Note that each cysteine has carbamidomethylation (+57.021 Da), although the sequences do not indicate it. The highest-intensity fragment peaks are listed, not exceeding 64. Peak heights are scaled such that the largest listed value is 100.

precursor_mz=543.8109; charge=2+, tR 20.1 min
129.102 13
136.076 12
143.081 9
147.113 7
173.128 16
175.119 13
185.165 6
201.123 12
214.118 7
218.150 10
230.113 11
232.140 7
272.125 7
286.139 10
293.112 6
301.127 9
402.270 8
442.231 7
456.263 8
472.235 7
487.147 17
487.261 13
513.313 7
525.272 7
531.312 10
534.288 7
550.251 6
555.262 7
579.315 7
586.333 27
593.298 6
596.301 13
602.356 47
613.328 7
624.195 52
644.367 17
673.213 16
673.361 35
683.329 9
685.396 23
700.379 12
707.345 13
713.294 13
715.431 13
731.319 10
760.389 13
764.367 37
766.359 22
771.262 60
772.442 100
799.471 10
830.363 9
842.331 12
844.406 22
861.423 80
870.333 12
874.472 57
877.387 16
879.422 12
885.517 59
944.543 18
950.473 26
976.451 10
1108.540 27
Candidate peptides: {"AAATGLAEAIAK": "confident, 99%"}
Modified residues: none; Elemental formula: C47H83N13O16; Theoretical neutral mass: 1085.6081 Da; Bond coverage: 8 of 11; From protein: Uncharacterized protein (PPAR00522_LOCUS21968, A0A7S0VWS2); Residues the ladder does not order: T4-G5, A9-I10
Fragment annotation:
129.102 13 y(1)-H2O
136.076 12 unknown
143.081 9 b(2)
147.113 7 y(1)
173.128 16 unknown
175.119 13 unknown
185.165 6 unknown
201.123 12 y(2)-NH3
214.118 7 b(3)
218.150 10 y(2)
230.113 11 int. ATG
232.140 7 unknown
272.125 7 int. AEA
286.139 10 unknown
293.112 6 unknown
301.127 9 unknown
402.270 8 y(4)
442.231 7 unknown
456.263 8 unknown
472.235 7 unknown
487.147 17 unknown
487.261 13 unknown
513.313 7 unknown
525.272 7 unknown
531.312 10 y(5)
534.288 7 unknown
550.251 6 unknown
555.262 7 unknown
579.315 7 unknown
586.333 27 unknown
593.298 6 unknown
596.301 13 unknown
602.356 47 y(6)
613.328 7 unknown
624.195 52 unknown
644.367 17 unknown
673.213 16 unknown
673.361 35 unknown
683.329 9 unknown
685.396 23 unknown
700.379 12 unknown
707.345 13 unknown
713.294 13 unknown
715.431 13 y(7)
731.319 10 unknown
760.389 13 unknown
764.367 37 unknown
766.359 22 unknown
771.262 60 unknown
772.442 100 unknown
799.471 10 unknown
830.363 9 unknown
842.331 12 unknown
844.406 22 unknown
861.423 80 unknown
870.333 12 unknown
874.472 57 unknown
877.387 16 unknown
879.422 12 unknown
885.517 59 unknown
944.543 18 y(10)
950.473 26 unknown
976.451 10 unknown
1108.540 27 unknown

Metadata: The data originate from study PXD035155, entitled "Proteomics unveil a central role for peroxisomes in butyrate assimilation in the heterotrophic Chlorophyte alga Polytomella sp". Origin (species): Polytomella sp. SAG 198.80. Recorded for this sample: strain: SAG 198.80; material: cells; medium: HBP medium with butyrate (1 gC/L); time: exponential growth phase. Digestion: trypsin. Spectrometer: Q Exactive HF.